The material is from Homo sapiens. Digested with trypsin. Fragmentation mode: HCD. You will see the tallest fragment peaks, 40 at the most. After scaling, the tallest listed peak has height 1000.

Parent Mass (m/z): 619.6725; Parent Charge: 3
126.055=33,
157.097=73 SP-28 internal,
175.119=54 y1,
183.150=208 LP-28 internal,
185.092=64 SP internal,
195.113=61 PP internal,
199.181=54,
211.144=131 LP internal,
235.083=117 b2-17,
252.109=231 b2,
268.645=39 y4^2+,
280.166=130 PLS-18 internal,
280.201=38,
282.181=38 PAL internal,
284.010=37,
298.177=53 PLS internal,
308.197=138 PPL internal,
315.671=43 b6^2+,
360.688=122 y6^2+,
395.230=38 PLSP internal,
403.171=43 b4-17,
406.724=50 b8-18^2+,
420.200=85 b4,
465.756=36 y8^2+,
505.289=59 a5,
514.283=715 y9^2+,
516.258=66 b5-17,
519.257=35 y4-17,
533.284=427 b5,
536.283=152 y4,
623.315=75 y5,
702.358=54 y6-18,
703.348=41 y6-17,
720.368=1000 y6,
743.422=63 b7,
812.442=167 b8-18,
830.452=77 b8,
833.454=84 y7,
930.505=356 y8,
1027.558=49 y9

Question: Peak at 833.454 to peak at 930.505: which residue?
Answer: Subtraction gives 97.051, which matches the residue mass of proline (P) (97.053).

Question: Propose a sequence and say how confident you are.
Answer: NHPALPLSPPLPSPTYR
Certainty: very strong
Other candidates: n/a